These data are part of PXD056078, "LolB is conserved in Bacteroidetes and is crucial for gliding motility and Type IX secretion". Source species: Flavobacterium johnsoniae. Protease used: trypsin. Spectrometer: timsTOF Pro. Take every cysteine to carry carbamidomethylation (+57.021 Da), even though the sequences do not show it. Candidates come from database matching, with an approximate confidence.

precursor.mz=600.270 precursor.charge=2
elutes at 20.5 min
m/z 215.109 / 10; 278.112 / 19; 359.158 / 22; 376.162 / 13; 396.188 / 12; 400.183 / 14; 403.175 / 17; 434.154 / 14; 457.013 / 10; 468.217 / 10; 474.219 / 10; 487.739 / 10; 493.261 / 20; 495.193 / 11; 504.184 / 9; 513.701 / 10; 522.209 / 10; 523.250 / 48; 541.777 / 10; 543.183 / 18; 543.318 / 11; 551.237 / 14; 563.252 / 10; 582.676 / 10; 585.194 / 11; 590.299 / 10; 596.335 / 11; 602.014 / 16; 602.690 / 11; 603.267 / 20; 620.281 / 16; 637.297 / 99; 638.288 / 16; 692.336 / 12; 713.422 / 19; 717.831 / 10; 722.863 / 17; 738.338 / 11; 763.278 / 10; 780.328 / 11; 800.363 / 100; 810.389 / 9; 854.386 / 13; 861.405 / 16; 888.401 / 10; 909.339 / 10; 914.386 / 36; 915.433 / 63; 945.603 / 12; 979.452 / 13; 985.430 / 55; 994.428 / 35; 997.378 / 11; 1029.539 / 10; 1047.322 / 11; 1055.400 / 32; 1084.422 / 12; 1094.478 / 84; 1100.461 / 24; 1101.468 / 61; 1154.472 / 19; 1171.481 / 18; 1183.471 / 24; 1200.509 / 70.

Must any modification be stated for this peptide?
No.

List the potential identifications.
VDANYNFNDK
Confidence in the match: secure

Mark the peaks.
{"359.158": "y3-NH3", "376.162": "int. NFN", "400.183": "b4", "523.250": "y4", "563.252": "b5", "637.297": "y5", "800.363": "y6", "914.386": "y7", "985.430": "y8", "1100.461": "y9"}

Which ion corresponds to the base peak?
For m/z 800.363, the assignment is y6: the last 6 residues (YNFNDK), charge 1+.

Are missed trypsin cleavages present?
Missed sites: 0.

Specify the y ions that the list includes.
y4, y5, y6, y7, y8 and y9.

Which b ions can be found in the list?
b4 and b5.